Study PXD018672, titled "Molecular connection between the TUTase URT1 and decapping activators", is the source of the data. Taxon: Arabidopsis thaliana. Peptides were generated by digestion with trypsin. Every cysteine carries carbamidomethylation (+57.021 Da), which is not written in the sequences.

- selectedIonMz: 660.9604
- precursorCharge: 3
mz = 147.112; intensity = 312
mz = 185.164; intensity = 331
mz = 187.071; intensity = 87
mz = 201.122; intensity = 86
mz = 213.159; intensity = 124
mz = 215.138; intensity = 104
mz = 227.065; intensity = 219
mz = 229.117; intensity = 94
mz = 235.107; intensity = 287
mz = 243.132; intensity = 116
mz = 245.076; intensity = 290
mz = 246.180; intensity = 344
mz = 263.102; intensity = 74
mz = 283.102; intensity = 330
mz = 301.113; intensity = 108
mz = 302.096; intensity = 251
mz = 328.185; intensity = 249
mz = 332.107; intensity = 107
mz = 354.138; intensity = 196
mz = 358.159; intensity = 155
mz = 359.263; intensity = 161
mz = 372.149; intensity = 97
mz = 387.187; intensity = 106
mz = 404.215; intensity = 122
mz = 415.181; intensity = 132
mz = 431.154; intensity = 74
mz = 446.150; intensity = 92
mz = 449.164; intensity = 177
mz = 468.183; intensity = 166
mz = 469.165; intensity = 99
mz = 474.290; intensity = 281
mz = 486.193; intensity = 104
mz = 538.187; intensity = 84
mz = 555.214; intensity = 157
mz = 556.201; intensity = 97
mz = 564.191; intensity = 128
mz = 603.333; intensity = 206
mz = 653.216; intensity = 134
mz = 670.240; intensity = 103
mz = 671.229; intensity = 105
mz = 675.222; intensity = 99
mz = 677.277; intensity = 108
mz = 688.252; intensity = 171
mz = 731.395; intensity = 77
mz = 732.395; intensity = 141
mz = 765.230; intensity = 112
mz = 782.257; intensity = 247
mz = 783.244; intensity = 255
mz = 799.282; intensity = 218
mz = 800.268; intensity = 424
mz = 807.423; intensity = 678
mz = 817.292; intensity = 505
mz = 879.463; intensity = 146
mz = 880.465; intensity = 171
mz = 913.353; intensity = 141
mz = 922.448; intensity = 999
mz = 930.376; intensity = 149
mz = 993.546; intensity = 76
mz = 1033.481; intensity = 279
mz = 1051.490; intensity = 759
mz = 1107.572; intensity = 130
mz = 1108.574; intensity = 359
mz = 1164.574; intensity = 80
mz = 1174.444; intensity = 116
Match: EGNANSDEIEDFGEDIVK - very strong
PTMs: none
Measured neutral mass: 1979.859 Da
Order taken from the database: E1-G2, S6-D7, F12-G13
What each peak is: {"y1": 147.11, "internal IV-CO": 185.16, "b2": 187.07, "internal DI-CO": 201.12, "internal IV": 213.16, "internal EI-CO": 215.14, "internal DE-H2O": 227.07, "internal DI": 229.12, "internal DF-CO": 235.11, "internal EI": 243.13, "internal DE": 245.08, "y2": 246.18, "internal DF": 263.10, "b3-H2O": 283.10, "b3": 301.11, "internal GED": 302.10, "internal DIV": 328.19, "internal SDE": 332.11, "b4-H2O": 354.14, "internal DEI": 358.16, "y3": 359.26, "b4": 372.15, "y7 2+": 404.22, "internal GEDI": 415.18, "internal NSDE": 446.15, "internal EDFG": 449.16, "b5-H2O": 468.18, "b5-NH3": 469.17, "y4": 474.29, "b5": 486.19, "b6-H2O": 555.21, "b6-NH3": 556.20, "y5": 603.33, "b7-H2O": 670.24, "b7-NH3": 671.23, "b7": 688.25, "b8-H2O": 799.28, "b8-NH3": 800.27, "y7": 807.42, "b8": 817.29, "b9-NH3": 913.35, "y8": 922.45, "b9": 930.38, "y9-H2O": 1033.48, "y9": 1051.49, "y10": 1164.57, "b11": 1174.44}